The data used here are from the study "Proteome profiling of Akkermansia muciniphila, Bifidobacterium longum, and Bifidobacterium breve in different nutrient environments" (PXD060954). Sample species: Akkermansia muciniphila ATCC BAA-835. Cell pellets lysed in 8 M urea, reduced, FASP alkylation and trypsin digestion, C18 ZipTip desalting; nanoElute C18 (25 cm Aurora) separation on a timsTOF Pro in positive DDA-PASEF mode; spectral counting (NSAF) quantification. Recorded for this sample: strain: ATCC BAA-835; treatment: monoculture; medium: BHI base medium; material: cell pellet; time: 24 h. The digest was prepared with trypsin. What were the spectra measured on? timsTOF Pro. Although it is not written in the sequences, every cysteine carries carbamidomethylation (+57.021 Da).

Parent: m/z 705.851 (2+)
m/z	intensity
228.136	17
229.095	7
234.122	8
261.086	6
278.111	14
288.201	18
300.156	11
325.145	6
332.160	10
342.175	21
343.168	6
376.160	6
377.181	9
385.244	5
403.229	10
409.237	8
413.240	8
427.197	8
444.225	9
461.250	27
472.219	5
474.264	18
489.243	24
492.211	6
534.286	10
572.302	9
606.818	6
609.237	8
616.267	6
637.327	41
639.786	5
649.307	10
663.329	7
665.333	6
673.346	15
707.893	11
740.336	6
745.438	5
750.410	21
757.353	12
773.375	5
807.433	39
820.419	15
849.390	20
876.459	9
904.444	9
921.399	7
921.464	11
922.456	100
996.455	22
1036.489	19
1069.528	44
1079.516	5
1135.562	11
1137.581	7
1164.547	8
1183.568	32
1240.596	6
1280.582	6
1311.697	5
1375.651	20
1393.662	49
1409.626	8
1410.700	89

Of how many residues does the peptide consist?
It has 12 residues.

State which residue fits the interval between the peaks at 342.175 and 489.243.
It works out to 147.068, which fits phenylalanine (F) (residue mass 147.068).

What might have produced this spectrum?
LNNFN[Deamidated]GLYADLR [0.99]

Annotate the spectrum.
288.201 is y2; 403.229 is y3; 474.264 is y4; 637.327 is y5; 750.410 is y6; 807.433 is y7; 922.456 is y8; 1069.528 is y9; 1183.568 is y10; 649.307 is y11^2; 228.136 is b2; 342.175 is b3; 489.243 is b4; 904.444 is y8-H2O; 1280.582 is y11-NH3; 325.145 is b3-NH3; 472.219 is b4-NH3; 757.353 is b7-NH3; 461.250 is a4; 1410.700 is parent; 300.156 is int ADL; 376.160 is int NNF

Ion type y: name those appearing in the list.
y2, y3, y4, y5, y6, y7, y8, y9, y10 and y11.